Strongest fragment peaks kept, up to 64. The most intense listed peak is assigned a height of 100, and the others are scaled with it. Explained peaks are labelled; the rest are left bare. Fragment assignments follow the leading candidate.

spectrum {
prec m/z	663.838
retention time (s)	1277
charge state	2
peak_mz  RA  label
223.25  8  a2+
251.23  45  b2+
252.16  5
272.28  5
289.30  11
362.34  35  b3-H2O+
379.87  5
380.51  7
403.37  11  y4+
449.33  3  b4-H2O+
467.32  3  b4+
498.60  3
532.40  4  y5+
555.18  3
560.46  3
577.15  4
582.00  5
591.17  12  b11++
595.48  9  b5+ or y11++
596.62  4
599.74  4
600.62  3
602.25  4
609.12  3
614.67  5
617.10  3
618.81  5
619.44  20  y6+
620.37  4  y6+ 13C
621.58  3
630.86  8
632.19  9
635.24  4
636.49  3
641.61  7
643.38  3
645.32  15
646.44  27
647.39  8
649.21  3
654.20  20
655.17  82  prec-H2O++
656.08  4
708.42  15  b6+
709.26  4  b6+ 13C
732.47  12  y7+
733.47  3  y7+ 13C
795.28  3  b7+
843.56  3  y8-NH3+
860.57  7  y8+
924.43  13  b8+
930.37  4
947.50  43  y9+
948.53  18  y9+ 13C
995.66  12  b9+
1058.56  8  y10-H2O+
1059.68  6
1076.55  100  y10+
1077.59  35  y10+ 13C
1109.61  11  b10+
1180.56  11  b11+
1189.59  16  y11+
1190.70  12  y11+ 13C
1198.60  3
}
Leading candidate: HLESQLSEANAK - almost certain, 99%
Elemental formula: C55H91N17O21; Monoisotopic mass: 1325.6575 Da; Matched intensity: 73%; Bonds covered: 11 of 11; Species: Magallana gigas; Observed mass: 1325.661 Da; Order taken from the database: none

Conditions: Organism(s): Magallana gigas. The sample: material: gill mitochondria. Proteins were subjected to digestion with trypsin. Fragmentation used: CID. Fragment masses are of low resolution, good to about 0.5 m/z.